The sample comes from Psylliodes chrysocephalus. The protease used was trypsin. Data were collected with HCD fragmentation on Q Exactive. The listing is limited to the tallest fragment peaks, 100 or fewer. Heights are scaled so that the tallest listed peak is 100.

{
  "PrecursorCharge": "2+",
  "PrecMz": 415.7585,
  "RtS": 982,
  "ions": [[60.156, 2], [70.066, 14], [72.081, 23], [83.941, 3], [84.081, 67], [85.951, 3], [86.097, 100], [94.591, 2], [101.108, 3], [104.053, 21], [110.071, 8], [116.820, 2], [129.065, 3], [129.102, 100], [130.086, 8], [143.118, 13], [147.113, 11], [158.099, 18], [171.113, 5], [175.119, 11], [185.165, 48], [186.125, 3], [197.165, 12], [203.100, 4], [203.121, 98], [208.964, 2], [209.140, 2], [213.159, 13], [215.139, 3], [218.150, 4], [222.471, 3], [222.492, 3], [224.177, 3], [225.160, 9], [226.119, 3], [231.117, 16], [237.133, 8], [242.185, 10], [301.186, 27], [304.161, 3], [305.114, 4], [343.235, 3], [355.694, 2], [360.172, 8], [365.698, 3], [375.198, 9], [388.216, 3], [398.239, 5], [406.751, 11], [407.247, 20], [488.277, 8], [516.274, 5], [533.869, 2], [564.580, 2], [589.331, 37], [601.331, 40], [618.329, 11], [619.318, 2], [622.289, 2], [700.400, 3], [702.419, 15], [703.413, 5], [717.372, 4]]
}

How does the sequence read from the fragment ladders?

The 2+ precursor ion, m/z 415.7585, has neutral mass 829.502 Da.

y ladder from the C-terminus, baseline water + proton = 19.018:
y1 175.119: +156.101 = R
y2 304.161: +129.042 = E
y3 375.198: +71.037 = A
y4 488.277: +113.079 = L/I
y5 589.331: +101.054 = T
y6 702.419: +113.088 = L/I
Last y ion to MH+: 128.09 = K

Reading from the N-terminal end, the b series starts at a proton (1.007):
b2 242.185: +241.178 = tentatively K + L/I, order unknown
b3 343.235: +101.050 = T

Calculated mass 829.502 Da; matched peptide KLTLAER. Telling L from I takes more than these masses.

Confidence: almost certain
Assignments: 84.081 -> K-NH3 immonium; 86.097 -> L/I immonium; 101.108 -> a1; 175.119 -> y1; 224.177 -> b2-H2O; 225.160 -> b2-NH3; 242.185 -> b2; 304.161 -> y2; 343.235 -> b3; 375.198 -> y3; 406.751 -> precursor-H2O^2; 407.247 -> precursor-NH3^2; 488.277 -> y4; 589.331 -> y5; 702.419 -> y6